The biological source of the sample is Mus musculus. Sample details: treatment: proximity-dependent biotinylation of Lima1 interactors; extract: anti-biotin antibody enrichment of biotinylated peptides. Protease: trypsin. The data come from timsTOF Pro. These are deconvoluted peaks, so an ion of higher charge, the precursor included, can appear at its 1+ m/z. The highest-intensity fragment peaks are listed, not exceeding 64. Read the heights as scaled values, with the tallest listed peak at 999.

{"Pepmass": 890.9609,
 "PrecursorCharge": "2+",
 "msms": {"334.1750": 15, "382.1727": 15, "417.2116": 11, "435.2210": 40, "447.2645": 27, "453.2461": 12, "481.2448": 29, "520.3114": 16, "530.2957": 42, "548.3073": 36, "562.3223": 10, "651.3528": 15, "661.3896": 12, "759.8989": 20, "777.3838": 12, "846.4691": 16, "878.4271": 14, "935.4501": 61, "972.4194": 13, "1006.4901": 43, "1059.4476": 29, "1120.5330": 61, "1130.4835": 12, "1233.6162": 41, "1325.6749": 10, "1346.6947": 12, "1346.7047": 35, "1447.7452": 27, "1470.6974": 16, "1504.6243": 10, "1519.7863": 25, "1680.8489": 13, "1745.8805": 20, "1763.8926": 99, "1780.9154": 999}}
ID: SETFPAVKMELLTALM
Certainty: 85%
Modifications: none | Formula: C80H133N17O24S2 | Calculated monoisotopic mass: 1779.9151 Da | Precursor mass error: -4.4 ppm | Bond coverage: 5 of 15 | Observed mass: 1779.907 Da | Specificity: one end was not made by the enzyme | Stretches of unproven order: S1-E10, L15-M16
Fragment matches: 334.1750 y_3; 417.2116 y_4-H2O; 435.2210 y_4; 530.2957 y_5-H2O; 548.3073 y_5; 661.3896 y_6; 759.8989 b_14²⁺; 1120.5330 b_10; 1233.6162 b_11; 1346.7047 b_12; 1447.7452 b_13; 1780.9154 p